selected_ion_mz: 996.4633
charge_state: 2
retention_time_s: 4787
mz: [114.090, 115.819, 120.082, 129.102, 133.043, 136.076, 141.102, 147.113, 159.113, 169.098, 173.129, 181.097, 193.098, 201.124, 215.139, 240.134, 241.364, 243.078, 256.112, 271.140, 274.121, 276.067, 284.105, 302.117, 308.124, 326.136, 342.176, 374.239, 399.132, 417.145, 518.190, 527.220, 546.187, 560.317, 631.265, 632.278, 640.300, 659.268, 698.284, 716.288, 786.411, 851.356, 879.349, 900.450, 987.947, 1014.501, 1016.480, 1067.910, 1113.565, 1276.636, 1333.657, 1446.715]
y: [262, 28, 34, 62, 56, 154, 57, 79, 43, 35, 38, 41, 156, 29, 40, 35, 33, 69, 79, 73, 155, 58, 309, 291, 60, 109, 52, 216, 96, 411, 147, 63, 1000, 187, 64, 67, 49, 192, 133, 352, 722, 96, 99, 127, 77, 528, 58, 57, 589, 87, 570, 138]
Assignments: {"114.090": "a1", "129.102": "y1-18", "133.043": "imm. C(cam)", "136.076": "imm. Y", "147.113": "y1", "274.121": "a2", "276.067": "int C[Carbamidomethyl]D", "284.105": "b2-18", "302.117": "b2", "374.239": "y3", "399.132": "b3-18", "417.145": "b3", "518.190": "a4", "527.220": "int NPEW", "546.187": "b4", "560.317": "y4", "659.268": "b5", "698.284": "b6-18", "716.288": "b6", "786.411": "y6", "851.356": "a7", "879.349": "b7", "900.450": "y7", "987.947": "parent-17^2", "1014.501": "y8", "1113.565": "y9", "1276.636": "y10", "1333.657": "y11", "1446.715": "y12"}
Possible sequences: {"[Acetyl]-VC[Carbamidomethyl]DELGYVNNPEWNLK": "90%"}
Mods: acetylation on the N-terminus and carbamidomethylation on C2
Calculated monoisotopic mass: 1990.9095 Da
Bond coverage: 12 of 15
Organism: Drosophila melanogaster
Residues the ladder does not order: V1-C2, P11-E12, N14-L15

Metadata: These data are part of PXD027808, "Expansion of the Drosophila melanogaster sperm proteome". The sample material stems from Drosophila melanogaster. Recorded for this sample: strain: w1118; material: sperm from seminal vesicles; time: 7 days old; medium: cornmeal medium. The proteins were cleaved with trypsin. Acquisition was done on Q Exactive.